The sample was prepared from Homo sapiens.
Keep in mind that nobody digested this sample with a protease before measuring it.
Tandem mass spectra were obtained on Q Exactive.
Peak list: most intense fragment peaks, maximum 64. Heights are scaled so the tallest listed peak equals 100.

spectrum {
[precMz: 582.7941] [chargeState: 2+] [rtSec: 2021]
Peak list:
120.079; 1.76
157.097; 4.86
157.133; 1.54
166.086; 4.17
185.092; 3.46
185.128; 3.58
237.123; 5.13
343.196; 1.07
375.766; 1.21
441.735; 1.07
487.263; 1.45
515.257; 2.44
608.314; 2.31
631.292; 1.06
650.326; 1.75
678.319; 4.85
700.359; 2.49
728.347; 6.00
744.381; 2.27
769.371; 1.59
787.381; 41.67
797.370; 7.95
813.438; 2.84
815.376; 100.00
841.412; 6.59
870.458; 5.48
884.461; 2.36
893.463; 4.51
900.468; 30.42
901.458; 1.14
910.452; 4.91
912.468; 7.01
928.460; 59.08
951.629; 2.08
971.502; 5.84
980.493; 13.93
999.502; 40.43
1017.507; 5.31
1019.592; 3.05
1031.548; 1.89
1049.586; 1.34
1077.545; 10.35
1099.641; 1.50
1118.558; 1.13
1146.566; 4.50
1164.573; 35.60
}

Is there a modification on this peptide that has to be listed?
No reportable modification.

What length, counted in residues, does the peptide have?
Length: 10 residues.

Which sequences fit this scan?
1) SPSSRYHLAF, 99%

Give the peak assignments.
120.079 [Imm-F], 157.097 [a2], 157.133 [internal-LA-28], 166.086 [y1], 185.092 [b2], 185.128 [internal-LA], 237.123 [y2], 487.263 [y4], 515.257 [b5], 650.326 [y5], 678.319 [b6], 728.347 [internal-PSSRYH], 787.381 [a7], 797.370 [b7-18], 815.376 [b7], 893.463 [y7], 900.468 [a8], 910.452 [b8-18], 928.460 [b8], 971.502 [a9], 980.493 [y8], 999.502 [b9], 1077.545 [y9], 1164.573 [precursor]

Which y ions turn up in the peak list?
y1, y2, y4, y5, y7, y8 and y9.

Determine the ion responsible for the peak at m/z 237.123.
The ion observed at m/z 237.123 is y2. It represents the last 2 residues (AF), charge 1+.

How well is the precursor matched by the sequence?
m/z calculated: 582.7935. Resulting error: +1.1 ppm.

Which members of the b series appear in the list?
b2, b5, b6, b7, b8 and b9.